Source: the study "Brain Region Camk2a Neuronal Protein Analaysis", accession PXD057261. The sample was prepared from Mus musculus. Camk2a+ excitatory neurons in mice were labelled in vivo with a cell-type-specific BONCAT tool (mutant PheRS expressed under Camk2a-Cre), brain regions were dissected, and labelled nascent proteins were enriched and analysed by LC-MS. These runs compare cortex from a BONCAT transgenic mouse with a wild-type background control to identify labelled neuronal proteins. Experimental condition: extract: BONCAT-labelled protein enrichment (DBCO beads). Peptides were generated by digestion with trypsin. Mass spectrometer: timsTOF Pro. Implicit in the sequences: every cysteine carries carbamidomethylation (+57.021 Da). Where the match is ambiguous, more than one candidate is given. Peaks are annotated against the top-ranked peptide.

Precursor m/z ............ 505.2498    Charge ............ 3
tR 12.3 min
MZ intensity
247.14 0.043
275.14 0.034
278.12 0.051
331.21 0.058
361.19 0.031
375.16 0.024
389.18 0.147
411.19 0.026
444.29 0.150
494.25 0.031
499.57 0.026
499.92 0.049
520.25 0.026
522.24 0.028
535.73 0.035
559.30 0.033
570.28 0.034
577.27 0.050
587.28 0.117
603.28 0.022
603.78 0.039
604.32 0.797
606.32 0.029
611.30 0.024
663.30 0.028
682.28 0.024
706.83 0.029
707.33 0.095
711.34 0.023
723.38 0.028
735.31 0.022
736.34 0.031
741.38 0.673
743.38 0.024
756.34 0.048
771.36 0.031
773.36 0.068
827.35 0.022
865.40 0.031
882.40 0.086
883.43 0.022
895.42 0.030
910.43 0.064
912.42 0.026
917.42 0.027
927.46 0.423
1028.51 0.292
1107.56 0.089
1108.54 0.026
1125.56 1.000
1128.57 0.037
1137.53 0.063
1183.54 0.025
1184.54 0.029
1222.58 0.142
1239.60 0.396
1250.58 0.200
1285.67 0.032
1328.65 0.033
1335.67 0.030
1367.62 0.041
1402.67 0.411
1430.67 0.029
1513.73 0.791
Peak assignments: -
Candidates: none found